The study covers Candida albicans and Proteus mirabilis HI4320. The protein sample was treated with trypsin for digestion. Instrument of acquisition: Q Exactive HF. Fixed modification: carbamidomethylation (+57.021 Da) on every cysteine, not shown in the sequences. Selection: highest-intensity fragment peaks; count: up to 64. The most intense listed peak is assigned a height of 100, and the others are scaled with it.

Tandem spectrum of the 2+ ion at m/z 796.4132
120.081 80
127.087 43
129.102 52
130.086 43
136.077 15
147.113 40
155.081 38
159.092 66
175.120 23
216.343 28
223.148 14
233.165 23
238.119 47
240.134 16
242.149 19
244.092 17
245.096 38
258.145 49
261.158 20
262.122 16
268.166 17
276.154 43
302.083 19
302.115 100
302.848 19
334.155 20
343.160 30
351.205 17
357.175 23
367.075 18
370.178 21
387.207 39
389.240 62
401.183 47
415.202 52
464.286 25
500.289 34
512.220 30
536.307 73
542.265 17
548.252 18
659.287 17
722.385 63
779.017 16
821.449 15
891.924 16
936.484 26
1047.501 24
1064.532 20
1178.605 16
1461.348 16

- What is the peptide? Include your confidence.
  GPM(ox)LLQDVWFLEK
Confidence in the match: 0.99

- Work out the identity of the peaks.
  302.12  b3
120.08  immonium F
536.31  y4
159.09  immonium W
722.39  y5
389.24  y3
129.10  y1-H2O
415.20  b4
258.15  y2-H2O
238.12  b3-CH4SO
401.18  int(DVW)
276.15  y2
127.09  a2
130.09  y1-NH3
147.11  y1
387.21  a4
155.08  b2
245.10  int(PM(ox))
343.16  int(QDV)
936.48  y7
464.29  b5-CH4SO
1047.50  y8-NH3
233.17  int(FL-CO)
357.18  int(LQD)
334.16  int(WF)
1064.53  y8
261.16  int(FL)
242.15  int(LQ)
548.25  int(DVWF)
244.09  int(QD)
351.21  b4-CH4SO
821.45  y6

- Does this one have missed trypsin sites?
  Count: 0.

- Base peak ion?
  At m/z 302.115 the ion is b3, which denotes the first 3 residues (GPM), charge 1+.

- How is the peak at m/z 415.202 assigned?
  m/z 415.202 is labelled b4, which refers to the first 4 residues (GPML), charge 1+.